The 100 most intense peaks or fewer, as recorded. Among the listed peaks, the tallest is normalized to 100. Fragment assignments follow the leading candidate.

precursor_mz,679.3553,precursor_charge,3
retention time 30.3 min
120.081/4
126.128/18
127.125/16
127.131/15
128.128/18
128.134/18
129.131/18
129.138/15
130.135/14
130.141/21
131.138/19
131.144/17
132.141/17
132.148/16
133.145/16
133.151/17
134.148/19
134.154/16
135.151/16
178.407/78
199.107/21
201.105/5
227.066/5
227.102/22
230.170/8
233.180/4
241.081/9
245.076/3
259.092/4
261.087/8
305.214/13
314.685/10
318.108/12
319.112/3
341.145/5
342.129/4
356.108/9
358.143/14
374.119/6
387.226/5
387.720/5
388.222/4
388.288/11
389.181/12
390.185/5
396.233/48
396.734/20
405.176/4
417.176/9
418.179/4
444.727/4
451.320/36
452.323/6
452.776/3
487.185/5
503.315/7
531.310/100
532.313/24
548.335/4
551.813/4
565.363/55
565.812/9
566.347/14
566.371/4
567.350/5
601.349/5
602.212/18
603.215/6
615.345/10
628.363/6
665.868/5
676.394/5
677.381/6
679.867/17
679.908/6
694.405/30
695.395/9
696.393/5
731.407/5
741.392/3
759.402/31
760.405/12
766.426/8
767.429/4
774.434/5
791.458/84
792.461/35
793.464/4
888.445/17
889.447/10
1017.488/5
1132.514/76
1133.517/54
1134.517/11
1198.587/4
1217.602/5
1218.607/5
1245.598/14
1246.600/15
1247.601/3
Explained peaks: y1 +K[+304.2071] 451.32, y2 +N 565.36, y3 +E 694.41, y4 +P 791.46, y4++ 396.23, y5++ +L 452.78, b2 +[+304.2071]-PE 531.31, b3 +P 628.36, b4 +M 759.40, b5 +E 888.45, b6 +E 1017.49, b7 +D 1132.51, b8 +L 1245.60, y2-NH3 548.34, y3-H2O 676.39, y3-NH3 677.38, y4-NH3 774.43, y4-H2O++ 387.23, y4-NH3++ 387.72, b4-H2O 741.39, a2 503.32, a4 731.41, a8 1217.60, internal EP-CO 199.11, internal ED-H2O 227.07, internal EP 227.10, internal EE-H2O 241.08, internal ED 245.08, internal EE 259.09, internal PEN 341.15, internal EED-H2O 356.11, internal EPM 358.14, internal EED 374.12, internal EPME 487.19, internal PMEED 602.21, whole tag 305.21, reporter ion 126.13, reporter ion 127.13, reporter ion 127.13, reporter ion 128.13, reporter ion 128.13, reporter ion 129.13, reporter ion 129.14, reporter ion 130.14, reporter ion 130.14, reporter ion 131.14, reporter ion 131.14, reporter ion 132.14, reporter ion 132.15, reporter ion 133.15, reporter ion 133.15, reporter ion 134.15, reporter ion 134.15, reporter ion 135.15, y4-NH3++ iso1 388.22, y4++ iso1 396.73, y1 iso1 452.32, b2 iso1 532.31, y2 iso1 566.37, internal PMEED iso1 603.22, b4 iso1 760.41, y4 iso1 792.46, y4 iso2 793.46, b5 iso1 889.45, b7 iso1 1133.52, b7 iso2 1134.52, a8 iso1 1218.61, b8 iso1 1246.60, b8 iso2 1247.60
Potential peptides:
1) [+304.2071]-PEPMEEDLPENK[+304.2071] (99%)
PTMs: a TMTpro tag on the N-terminus and a TMTpro tag on K12; Monoisotopic mass: 2035.0429 Da; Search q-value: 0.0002; From protein: Stress-induced-phosphoprotein 1 (STIP1, P31948); Residues: 211-222; Species: Homo sapiens; Stretches of unproven order: P1-E2

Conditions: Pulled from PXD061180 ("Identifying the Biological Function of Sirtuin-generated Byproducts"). The specimen is from Homo sapiens. Recorded for this sample: strain: HCT116; material: cell lysate; extract: soluble fraction after 48-58 °C heat gradient; multiplexed treatments: water control, O-acetyl-ADP-ribose, ADP-ribose, nicotinamide, NAD, AMP (1 mM each). The peptides result from digestion with trypsin. Spectra from Orbitrap Fusion Lumos, fragmentation method HCD.